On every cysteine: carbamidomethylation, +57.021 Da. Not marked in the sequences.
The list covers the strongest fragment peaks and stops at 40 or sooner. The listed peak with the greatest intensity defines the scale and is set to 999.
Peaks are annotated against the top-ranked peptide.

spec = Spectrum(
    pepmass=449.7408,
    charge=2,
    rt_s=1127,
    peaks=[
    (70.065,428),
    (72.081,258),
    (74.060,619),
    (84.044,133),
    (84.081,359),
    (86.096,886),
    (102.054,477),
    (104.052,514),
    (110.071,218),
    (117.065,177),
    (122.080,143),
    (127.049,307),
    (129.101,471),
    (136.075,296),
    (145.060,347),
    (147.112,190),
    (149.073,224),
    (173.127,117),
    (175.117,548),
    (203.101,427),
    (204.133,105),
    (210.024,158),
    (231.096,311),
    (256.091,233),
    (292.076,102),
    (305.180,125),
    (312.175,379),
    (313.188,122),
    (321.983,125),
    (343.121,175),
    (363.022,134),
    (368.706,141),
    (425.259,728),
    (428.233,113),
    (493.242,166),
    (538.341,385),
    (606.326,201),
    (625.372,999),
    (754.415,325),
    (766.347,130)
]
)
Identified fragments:
mz,ion
175.117,y1 +R
312.175,y2 +H
425.259,y3 +I
538.341,y4 +I
625.372,y5 +S
313.188,y5^2
754.415,y6 +E
145.060,b1 +[+43.0058]-T
368.706,y6-H2O^2
256.091,b2-H2O
343.121,b3-H2O
117.065,a1
74.060,imm(T)
84.044,imm(E-H2O)
86.096,imm(L/I)
102.054,imm(E)
110.071,imm(H)
Best candidate: [+43.0058]-TESIIHR [90%]
Chemical formula: C37H63N13O13
Error: +0.2 ppm
From protein: Pigment epithelium-derived factor (SERPINF1, P36955)
Location: 100-106
Observed mass: 897.467 Da

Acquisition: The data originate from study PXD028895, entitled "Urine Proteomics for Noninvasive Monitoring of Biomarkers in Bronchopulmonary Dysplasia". Source species: Homo sapiens. Proteins were subjected to digestion with trypsin. Mass spectrometer Q Exactive, fragmentation HCD.